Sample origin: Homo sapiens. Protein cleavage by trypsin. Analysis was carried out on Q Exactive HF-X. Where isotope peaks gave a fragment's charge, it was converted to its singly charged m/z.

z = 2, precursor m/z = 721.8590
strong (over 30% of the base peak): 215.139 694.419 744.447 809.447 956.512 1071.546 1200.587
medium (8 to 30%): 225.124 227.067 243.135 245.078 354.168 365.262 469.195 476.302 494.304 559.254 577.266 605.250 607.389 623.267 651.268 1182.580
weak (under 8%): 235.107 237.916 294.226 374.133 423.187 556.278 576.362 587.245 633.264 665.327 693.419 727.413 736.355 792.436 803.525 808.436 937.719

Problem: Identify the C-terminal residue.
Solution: Arginine, R.

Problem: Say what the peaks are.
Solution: 294.226 y2 +LR[+6.0201] | 365.262 y3 +A | 494.304 y4 +E | 607.389 y5 +L | 694.419 y6 +S | 809.447 y7 +D | 956.512 y8 +F | 1071.546 y9 +D | 1200.587 y10 +E | 243.135 b2 +EI | 1182.580 y10-18 | 225.124 b2-18 | 354.168 b3-18 | 469.195 b4-18 | 215.139 a2 | 227.067 int ED-18 | 245.078 int ED

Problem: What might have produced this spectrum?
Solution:
* EIEDFDSLEALR[+6.0201] - 99%

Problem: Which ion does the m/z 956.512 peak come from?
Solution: The m/z 956.512 peak is y8, meaning the last 8 residues (FDSLEALR), charge 1+.